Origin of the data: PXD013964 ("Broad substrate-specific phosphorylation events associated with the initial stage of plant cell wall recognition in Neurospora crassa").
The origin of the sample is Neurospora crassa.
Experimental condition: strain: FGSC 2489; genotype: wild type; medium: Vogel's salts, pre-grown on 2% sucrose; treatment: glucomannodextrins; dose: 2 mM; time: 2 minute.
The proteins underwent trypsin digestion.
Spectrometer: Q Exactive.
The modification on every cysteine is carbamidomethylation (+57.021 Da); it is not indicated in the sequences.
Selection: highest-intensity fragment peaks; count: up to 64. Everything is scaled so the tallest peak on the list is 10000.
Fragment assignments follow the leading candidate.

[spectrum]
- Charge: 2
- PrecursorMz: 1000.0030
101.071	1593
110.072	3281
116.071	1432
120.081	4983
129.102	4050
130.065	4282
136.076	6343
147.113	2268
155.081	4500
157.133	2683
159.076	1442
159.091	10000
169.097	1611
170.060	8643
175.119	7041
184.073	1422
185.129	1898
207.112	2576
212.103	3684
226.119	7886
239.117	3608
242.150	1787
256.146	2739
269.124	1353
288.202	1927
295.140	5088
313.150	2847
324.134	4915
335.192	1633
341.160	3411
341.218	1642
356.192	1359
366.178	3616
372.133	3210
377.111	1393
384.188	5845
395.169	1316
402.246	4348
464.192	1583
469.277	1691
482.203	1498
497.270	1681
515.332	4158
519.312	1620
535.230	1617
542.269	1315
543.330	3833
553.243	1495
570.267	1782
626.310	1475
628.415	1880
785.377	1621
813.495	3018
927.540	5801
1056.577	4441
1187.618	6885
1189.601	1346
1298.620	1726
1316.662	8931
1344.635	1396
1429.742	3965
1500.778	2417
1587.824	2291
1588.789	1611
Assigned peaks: 175.119 (y1) | 288.202 (y2) | 402.246 (y3) | 515.332 (y4) | 628.415 (y5) | 813.495 (y7) | 927.540 (y8) | 1056.577 (y9) | 1187.618 (y10) | 1316.662 (y11) | 1429.742 (y12) | 1500.778 (y13) | 1587.824 (y14) | 341.160 (b3) | 570.267 (b6) | 256.146 (a2) | 542.269 (a6) | 226.119 (int. PGA) | 313.150 (int. PGAS) | 341.218 (int. IIN) | 384.188 (int. PGASA) | 469.277 (int. QIIN) | 497.270 (int. PGASAI) | 101.071 (imm Q) | 159.091 (imm W)
Best candidate: WPGASAIEMENGQIINLR (almost certain, 99%)
Mods: none | Chemical formula: C87H139N25O27S | Calculated monoisotopic mass: 1997.9993 Da | Cleavages seen: 14 of 17 | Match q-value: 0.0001 | Organism: Neurospora crassa | Observed mass: 1997.991 Da | Order not shown by the fragments: W1-G3, G12-Q13